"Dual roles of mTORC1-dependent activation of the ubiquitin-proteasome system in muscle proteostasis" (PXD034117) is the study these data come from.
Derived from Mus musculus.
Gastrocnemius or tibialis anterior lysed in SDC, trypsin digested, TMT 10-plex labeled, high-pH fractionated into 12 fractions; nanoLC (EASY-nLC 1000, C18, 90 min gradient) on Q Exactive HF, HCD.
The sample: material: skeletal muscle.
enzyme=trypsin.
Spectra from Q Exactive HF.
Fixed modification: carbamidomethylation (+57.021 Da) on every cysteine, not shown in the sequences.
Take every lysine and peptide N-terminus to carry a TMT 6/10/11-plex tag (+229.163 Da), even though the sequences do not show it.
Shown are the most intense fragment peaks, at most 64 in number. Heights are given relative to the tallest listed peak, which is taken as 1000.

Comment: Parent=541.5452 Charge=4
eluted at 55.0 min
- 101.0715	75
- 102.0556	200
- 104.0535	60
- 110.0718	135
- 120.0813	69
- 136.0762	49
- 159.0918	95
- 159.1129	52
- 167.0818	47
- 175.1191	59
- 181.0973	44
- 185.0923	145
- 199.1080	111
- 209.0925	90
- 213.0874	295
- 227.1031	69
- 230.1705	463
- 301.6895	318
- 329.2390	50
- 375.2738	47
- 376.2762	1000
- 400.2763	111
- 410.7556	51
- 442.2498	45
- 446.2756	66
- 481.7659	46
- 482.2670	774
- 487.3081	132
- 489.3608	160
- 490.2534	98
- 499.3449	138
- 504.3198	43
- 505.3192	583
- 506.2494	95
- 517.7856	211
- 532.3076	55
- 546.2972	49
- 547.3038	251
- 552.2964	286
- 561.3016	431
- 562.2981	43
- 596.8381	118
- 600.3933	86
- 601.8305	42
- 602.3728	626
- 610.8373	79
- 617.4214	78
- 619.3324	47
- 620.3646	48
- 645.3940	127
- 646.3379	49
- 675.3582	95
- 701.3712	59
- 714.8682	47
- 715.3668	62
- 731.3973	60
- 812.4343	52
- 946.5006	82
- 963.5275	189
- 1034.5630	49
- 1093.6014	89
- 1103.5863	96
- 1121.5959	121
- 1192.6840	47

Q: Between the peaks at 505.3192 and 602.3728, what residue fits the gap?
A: The step is 97.0536; proline (P) has residue mass 97.0528 and matches it.

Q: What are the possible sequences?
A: RYLWDASVEPDPEK
Probability correct: 99%

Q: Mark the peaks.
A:
immonium E	102.0556
immonium Y	136.0762
immonium W	159.0918
internal-PD-CO	185.0923
internal-EP-CO	199.1080
internal-EP-H2O	209.0925
internal-PD	213.0874
internal-EP	227.1031
cleaved tag	230.1705
y3 2+	301.6895
y1	376.2762
b5 2+	482.2670
y2-H2O	487.3081
y2	505.3192
b6 2+	517.7856
b2-NH3	532.3076
b7-H2O 2+	552.2964
b7 2+	561.3016
b8-H2O 2+	601.8305
y3	602.3728
b8 2+	610.8373
b3-NH3	645.3940
b9 2+	675.3582
b10-NH3 2+	715.3668
b5-NH3	946.5006
b5	963.5275
b6	1034.5630
a7	1093.6014
b7-H2O	1103.5863
b7	1121.5959

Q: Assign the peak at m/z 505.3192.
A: Peak at m/z 505.3192, assigned y2: the last 2 residues (EK), charge 1+.

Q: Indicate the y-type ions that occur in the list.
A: y1, y2 and y3.